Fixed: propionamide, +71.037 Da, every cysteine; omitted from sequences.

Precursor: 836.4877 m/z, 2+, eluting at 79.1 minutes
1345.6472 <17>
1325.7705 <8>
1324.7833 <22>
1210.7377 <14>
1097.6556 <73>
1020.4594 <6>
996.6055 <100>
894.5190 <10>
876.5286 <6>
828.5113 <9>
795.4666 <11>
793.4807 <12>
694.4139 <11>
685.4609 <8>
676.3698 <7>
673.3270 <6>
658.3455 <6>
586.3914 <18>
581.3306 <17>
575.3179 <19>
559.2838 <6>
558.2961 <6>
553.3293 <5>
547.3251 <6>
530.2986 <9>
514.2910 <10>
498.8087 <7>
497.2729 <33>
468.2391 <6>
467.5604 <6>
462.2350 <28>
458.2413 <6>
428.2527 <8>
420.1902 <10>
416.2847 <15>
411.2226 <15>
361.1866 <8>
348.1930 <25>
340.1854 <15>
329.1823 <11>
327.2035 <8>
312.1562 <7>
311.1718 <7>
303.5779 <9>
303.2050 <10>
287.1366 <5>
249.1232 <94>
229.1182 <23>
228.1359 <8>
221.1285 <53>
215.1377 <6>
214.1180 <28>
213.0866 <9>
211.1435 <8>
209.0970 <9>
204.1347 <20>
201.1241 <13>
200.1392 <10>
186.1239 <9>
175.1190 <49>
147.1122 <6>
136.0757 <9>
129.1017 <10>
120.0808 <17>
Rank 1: TFVNITPAE[Methyl]VGILVGK, probability 0.90
Formula: C78H130N18O22; Calculated mass: 1670.9607 Da; Bonds covered: 12 of 15; Order not fixed by the main ion series: T1-F2, P7-A8, G11-I12
Peak labels: 120.0808 is imm(F), 129.1017 is y(1)-H2O, 147.1122 is y(1), 186.1239 is y(2)-H2O, 200.1392 is internal NI-CO, 204.1347 is y(2), 214.1180 is internal VN, 215.1377 is internal IT, 221.1285 is a(2), 228.1359 is internal NI, 249.1232 is b(2), 303.2050 is y(3), 311.1718 is internal NIT-H2O, 312.1562 is internal PAE[Methyl], 327.2035 is internal VNI, 329.1823 is internal NIT, 348.1930 is b(3), 361.1866 is internal FVN, 411.2226 is internal PAE[Methyl]V, 416.2847 is y(4), 428.2527 is internal VNIT, 462.2350 is b(4), 498.8087 is y(10)++, 547.3251 is a(5), 558.2961 is b(5)-NH3, 575.3179 is b(5), 581.3306 is internal PAE[Methyl]VGI, 586.3914 is y(6), 676.3698 is b(6), 685.4609 is y(7), 828.5113 is y(8), 996.6055 is y(10), 1097.6556 is y(11), 1210.7377 is y(12), 1324.7833 is y(13)

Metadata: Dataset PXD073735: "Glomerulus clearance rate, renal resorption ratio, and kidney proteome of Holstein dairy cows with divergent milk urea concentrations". Material from Bos taurus was analysed. Experimental condition: strain: German Holstein; material: kidney cortex and medulla; medium: total mixed ration, 15% crude protein. The peptides result from digestion with trypsin. Mass spectrometer: Q Exactive HF.